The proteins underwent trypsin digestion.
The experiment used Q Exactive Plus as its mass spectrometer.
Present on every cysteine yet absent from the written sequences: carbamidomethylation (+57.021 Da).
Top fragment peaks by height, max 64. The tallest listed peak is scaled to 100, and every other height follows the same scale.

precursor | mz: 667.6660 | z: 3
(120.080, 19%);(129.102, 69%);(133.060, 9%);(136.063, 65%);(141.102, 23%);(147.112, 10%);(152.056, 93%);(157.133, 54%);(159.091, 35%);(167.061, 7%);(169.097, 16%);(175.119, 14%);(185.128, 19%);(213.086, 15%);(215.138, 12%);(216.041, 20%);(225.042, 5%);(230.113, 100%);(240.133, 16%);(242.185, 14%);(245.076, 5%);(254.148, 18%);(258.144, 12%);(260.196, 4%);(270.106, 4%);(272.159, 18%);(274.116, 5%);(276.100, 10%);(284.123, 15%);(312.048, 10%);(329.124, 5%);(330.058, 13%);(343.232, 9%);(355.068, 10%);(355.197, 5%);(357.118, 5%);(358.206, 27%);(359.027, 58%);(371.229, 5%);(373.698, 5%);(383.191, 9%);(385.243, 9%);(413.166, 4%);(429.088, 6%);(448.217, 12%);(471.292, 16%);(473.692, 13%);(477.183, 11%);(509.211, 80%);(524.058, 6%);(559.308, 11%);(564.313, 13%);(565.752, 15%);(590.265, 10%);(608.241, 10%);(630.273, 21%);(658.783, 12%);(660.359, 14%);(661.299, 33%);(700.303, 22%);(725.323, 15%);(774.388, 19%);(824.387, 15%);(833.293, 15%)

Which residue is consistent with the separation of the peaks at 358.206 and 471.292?
Gap 113.086: leucine or isoleucine (L/I), residue mass 113.084.

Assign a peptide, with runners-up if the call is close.
ALSDHHIY(+79.97)LEGTLLKPN
Est. probability: 0.99

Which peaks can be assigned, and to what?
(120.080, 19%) n/a;(129.102, 69%) n/a;(133.060, 9%) y1;(136.063, 65%) n/a;(141.102, 23%) n/a;(147.112, 10%) n/a;(152.056, 93%) n/a;(157.133, 54%) a2;(159.091, 35%) n/a;(167.061, 7%) n/a;(169.097, 16%) n/a;(175.119, 14%) n/a;(185.128, 19%) b2;(213.086, 15%) y2-NH3;(215.138, 12%) n/a;(216.041, 20%) immonium Y(ph);(225.042, 5%) n/a;(230.113, 100%) y2;(240.133, 16%) n/a;(242.185, 14%) n/a;(245.076, 5%) n/a;(254.148, 18%) b3-H2O;(258.144, 12%) n/a;(260.196, 4%) n/a;(270.106, 4%) n/a;(272.159, 18%) b3;(274.116, 5%) n/a;(276.100, 10%) n/a;(284.123, 15%) n/a;(312.048, 10%) n/a;(329.124, 5%) n/a;(330.058, 13%) n/a;(343.232, 9%) n/a;(355.068, 10%) n/a;(355.197, 5%) n/a;(357.118, 5%) n/a;(358.206, 27%) y3;(359.027, 58%) n/a;(371.229, 5%) n/a;(373.698, 5%) n/a;(383.191, 9%) n/a;(385.243, 9%) GTLL internal;(413.166, 4%) n/a;(429.088, 6%) n/a;(448.217, 12%) n/a;(471.292, 16%) y4;(473.692, 13%) n/a;(477.183, 11%) SDHH internal;(509.211, 80%) b8^2;(524.058, 6%) n/a;(559.308, 11%) n/a;(564.313, 13%) n/a;(565.752, 15%) b9^2;(590.265, 10%) n/a;(608.241, 10%) n/a;(630.273, 21%) b10^2;(658.783, 12%) b11^2;(660.359, 14%) n/a;(661.299, 33%) b6;(700.303, 22%) b12-H2O^2;(725.323, 15%) n/a;(774.388, 19%) b7;(824.387, 15%) n/a;(833.293, 15%) n/a

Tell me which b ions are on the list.
b2, b3, b6, b7, b8, b9, b10 and b11.

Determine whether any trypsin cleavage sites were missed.
No missed cleavages.

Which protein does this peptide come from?
Fructose-bisphosphate aldolase A (ALDOA, P04075), residues 216 to 232.